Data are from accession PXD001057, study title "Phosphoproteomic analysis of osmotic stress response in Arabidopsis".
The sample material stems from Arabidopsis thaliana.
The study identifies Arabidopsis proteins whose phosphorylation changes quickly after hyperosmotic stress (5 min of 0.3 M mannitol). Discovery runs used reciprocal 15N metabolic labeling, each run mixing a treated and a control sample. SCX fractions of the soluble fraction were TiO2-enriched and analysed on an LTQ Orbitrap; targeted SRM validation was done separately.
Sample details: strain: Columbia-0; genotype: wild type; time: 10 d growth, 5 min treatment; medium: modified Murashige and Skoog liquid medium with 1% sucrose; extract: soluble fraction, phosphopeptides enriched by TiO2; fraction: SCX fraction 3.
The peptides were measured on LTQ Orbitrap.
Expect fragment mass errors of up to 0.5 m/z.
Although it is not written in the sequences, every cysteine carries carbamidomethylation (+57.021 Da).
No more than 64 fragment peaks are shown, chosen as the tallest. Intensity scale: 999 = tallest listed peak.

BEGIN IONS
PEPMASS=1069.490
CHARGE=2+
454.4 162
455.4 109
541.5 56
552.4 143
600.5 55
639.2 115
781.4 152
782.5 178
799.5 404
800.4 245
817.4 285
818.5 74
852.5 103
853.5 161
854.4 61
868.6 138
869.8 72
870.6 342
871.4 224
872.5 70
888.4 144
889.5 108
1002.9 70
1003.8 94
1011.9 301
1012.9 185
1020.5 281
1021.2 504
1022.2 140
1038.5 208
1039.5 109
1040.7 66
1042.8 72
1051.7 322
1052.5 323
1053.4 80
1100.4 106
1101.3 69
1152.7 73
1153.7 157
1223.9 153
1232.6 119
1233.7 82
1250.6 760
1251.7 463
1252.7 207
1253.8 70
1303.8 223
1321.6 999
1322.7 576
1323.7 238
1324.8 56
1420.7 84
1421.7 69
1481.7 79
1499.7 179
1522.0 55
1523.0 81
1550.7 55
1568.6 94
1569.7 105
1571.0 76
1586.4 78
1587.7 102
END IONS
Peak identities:
552.4: y4
639.2: y5 +S
1038.5: y9
1153.7: y10 +D
1250.6: y11 +P
1321.6: y12 +A
1420.7: y13 +V
1011.9: y19^2+
817.4: b8
888.4: b9 +A
1100.4: b11 +PD
1499.7: b15
454.4: y4-H3PO4
541.5: y5-H3PO4
1152.7: y11-H3PO4
1232.6: y11-H2O
1002.9: y19-H2O^2+
799.5: b8-H2O
870.6: b9-H2O
1481.7: b15-H2O
1569.7: b16-NH3
818.5: b8 M+1
1039.5: y9 M+1
1101.3: b11 M+1
1233.7: y11-H2O M+1
1251.7: y11 M+1
1421.7: y13 M+1
Sequence: N[Deamidated]GTQNTTVAPDGLTQSPS[Phospho]LR
How sure: moderate
Other possibilities: NGTQN[Deamidated]TTVAPDGLTQSPS[Phospho]LR [very low]; NGTQ[Deamidated]NTTVAPDGLTQSPS[Phospho]LR [very low]
Protein match: ABC transporter G family member 11 (ABCG11, Q8RXN0) | Position in protein: 671-690 | Species: Arabidopsis thaliana